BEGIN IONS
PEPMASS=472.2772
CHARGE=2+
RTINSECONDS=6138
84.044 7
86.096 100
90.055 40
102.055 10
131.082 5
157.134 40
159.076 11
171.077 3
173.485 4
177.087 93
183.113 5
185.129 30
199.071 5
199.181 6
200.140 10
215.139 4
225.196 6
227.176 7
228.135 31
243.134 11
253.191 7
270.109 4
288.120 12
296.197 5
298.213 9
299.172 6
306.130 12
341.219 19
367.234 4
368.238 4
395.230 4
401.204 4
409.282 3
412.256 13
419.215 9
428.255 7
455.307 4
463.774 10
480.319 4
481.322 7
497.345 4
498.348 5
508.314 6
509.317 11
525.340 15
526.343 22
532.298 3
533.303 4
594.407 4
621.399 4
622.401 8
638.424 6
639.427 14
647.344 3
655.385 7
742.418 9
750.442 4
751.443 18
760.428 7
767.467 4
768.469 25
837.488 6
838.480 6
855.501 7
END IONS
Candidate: ALLNLLESA
Confidence in the match: 0.99
Modifications: none | Formula: C42H74N10O14 | Calculated monoisotopic mass: 942.5386 Da | Precursor mass error: +1.3 ppm | Cleavages seen: 7 of 8 | Organism: Homo sapiens | Order not fixed by the main ion series: A1-L2
Identified fragments: y1 at 90.06, y2 at 177.09, y3 at 306.13, y4 at 419.22, y5 at 532.30, b2 at 185.13, b3 at 298.21, b4 at 412.26, b5 at 525.34, b6 at 638.42, b7 at 767.47, y2-H2O at 159.08, y3-H2O at 288.12, y4-H2O at 401.20, b4-NH3 at 395.23, b5-NH3 at 508.31, b6-NH3 at 621.40, b7-NH3 at 750.44, a2 at 157.13, a5 at 497.35, int. LL-CO at 199.18, int. LN-CO at 200.14, int. LE-CO at 215.14, int. LL at 227.18, int. LN at 228.14, int. LE at 243.13, int. LLN at 341.22, E-H2O immonium at 84.04, L/I immonium at 86.10, E immonium at 102.06

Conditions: The sample was obtained from Homo sapiens. The sample: run type: fraction series; strain: SK-N-MC expressing HLA-A*02:01; material: cells; health: Ewing sarcoma; treatment: interferon gamma; dose: 100 IU/mL; time: 24 h; extract: HLA class I peptides (bb7.2 immunoprecipitation); fraction: 7. These peptides were analyzed without prior protease digestion. Precursors were fragmented using HCD; instrument: Orbitrap Fusion.